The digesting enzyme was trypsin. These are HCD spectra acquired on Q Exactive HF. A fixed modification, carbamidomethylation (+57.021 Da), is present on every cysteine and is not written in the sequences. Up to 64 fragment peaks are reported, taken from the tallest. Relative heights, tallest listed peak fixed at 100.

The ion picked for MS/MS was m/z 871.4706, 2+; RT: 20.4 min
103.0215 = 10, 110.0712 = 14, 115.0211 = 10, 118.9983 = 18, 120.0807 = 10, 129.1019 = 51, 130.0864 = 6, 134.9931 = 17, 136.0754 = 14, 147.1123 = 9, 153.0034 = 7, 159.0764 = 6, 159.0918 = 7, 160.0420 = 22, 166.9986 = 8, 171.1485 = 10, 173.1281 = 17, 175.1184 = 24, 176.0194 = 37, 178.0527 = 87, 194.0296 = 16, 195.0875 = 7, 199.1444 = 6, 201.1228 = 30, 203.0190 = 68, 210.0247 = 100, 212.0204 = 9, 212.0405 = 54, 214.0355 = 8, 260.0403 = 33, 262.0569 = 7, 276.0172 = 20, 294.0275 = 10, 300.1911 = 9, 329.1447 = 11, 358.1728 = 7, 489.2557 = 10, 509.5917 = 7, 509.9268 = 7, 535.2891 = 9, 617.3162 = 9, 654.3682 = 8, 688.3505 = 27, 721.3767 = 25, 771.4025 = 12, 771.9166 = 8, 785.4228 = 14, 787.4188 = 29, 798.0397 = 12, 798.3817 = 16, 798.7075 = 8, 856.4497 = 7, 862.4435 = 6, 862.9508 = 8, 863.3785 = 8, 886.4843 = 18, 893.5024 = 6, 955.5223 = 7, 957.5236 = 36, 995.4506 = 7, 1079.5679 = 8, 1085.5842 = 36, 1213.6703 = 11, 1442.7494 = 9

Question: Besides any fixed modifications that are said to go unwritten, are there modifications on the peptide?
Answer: No modification to report.

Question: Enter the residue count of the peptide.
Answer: The peptide has 15 residues.

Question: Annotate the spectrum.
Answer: {"159.09": "imm(W)", "173.13": "a2", "175.12": "y1", "201.12": "b2", "300.19": "b3", "329.14": "internal VND", "358.17": "internal NDK", "489.26": "y3", "617.32": "y4", "688.35": "y5", "787.42": "y6", "856.45": "b8", "862.95": "p-NH3 2+", "886.48": "y7", "955.52": "b9", "957.52": "y8", "1085.58": "y9", "1213.67": "y10", "1442.75": "y12"}

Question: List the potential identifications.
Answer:
  SLVNDKQAVVAQWQR (prob. 99%)

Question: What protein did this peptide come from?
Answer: Activating signal cointegrator 1 complex subunit 2 (Ascc2, Q91WR3), residues 568 to 582.